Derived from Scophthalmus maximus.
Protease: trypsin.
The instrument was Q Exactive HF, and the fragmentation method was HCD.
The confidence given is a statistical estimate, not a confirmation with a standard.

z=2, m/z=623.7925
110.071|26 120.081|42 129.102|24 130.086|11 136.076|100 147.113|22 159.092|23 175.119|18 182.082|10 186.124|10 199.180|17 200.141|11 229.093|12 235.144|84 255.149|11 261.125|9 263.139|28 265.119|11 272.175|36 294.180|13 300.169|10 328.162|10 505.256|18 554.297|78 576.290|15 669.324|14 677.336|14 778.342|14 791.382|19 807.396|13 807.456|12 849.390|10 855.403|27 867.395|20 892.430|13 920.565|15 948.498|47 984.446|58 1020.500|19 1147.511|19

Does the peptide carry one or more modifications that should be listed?
None.

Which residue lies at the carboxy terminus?
K = lysine.

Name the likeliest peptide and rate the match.
VYEWDPYFK (near certain)

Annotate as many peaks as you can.
147.113 y1; 294.180 y2; 554.297 y4; 669.324 y5; 855.403 y6; 984.446 y7; 1147.511 y8; 263.139 b2; 129.102 y1-H2O; 130.086 y1-NH3; 235.144 a2; 261.125 int PY; 120.081 imm. F; 136.076 imm. Y; 159.092 imm. W
Probable co-eluting peptide: HLEWETALTNTAGC(cam)LR/3 at m/z 624.64, with 175.119 y1; 505.256 y4; 576.290 y5; 677.336 y6; 791.382 y7; 867.395 b7; 892.430 y8